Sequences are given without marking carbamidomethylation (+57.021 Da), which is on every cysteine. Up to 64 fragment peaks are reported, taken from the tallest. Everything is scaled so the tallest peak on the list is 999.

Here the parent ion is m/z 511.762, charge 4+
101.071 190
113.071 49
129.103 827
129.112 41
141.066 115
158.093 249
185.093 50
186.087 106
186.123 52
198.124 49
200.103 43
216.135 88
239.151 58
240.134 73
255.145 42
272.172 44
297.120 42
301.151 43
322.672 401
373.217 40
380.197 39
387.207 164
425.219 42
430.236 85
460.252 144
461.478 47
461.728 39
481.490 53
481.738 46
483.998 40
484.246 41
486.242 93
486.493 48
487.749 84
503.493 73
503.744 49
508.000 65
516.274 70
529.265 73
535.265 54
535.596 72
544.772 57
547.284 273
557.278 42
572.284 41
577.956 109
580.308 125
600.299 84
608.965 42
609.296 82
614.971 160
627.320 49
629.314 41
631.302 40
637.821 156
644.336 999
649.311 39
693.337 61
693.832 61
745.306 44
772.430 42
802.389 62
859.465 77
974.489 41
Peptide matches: {"NAQKSNQNGKDSKPSSTPR": 0.99}
PTMs: none
Molecular formula: C81H138N30O32
Bonds covered: 11 of 18
From protein: Nucleophosmin (NPM1, P06748)
Residues: 203-221
Organism: Homo sapiens
Precursor neutral mass: 2043.019 Da
Residues whose order the peaks leave open: N1-A2, Q3-Q7, G9-K10, P18-R19
Ions assigned: 101.07 [Imm-Q], 129.11 [Imm-R], 158.09 [a2], 185.09 [internal PS], 186.09 [b2], 186.12 [internal GK], 198.12 [internal KS-H2O], 200.10 [internal AQ], 216.14 [internal KS], 255.15 [y2-NH3], 272.17 [y2], 297.12 [b3-NH3], 301.15 [internal GKD], 322.67 [y6²⁺], 373.22 [y3], 387.21 [y11³⁺], 425.22 [y12³⁺], 430.24 [y8²⁺], 460.25 [y4], 487.75 [y9²⁺], 547.28 [y5], 580.31 [y11²⁺], 644.34 [y6], 772.43 [y7], 859.47 [y8], 974.49 [y9]

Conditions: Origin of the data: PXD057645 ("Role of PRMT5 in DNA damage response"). Derived from Homo sapiens. The sample was digested using trypsin. Fragmentation was carried out by HCD, with Orbitrap Exploris 240 as the instrument.